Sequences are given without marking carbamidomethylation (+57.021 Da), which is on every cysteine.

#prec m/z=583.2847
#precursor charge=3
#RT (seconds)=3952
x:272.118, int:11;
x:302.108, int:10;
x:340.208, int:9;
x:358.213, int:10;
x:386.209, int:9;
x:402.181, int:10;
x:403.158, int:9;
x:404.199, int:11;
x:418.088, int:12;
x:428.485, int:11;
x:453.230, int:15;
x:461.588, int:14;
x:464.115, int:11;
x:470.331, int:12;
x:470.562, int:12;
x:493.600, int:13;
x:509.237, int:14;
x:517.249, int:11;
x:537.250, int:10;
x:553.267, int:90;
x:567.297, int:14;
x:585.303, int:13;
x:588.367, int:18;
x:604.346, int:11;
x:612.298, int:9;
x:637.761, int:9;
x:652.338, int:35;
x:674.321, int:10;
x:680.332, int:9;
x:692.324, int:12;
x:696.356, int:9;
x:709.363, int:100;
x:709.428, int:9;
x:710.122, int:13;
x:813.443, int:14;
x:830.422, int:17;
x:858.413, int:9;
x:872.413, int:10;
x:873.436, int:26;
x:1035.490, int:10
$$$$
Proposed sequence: QPLCLTYYGVTYNR (highly likely)
Chemical formula: C79H118N20O23S | Calculated monoisotopic mass: 1746.8399 Da | Precursor error: -4.4 ppm | Backbone bonds with an ion: 5 of 13 | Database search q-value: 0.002 | Neutral mass: 1746.832 Da
Peak annotations:
y8-H2O++: 509.24
y4: 553.27
internal-PLCLT: 585.30
y5: 652.34
y6-NH3: 692.32
y6: 709.36
b7-H2O: 858.41
y7: 872.41
y8: 1035.49

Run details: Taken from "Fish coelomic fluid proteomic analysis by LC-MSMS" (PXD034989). The peptides come from proteins digested with trypsin. These spectra were measured on timsTOF Pro.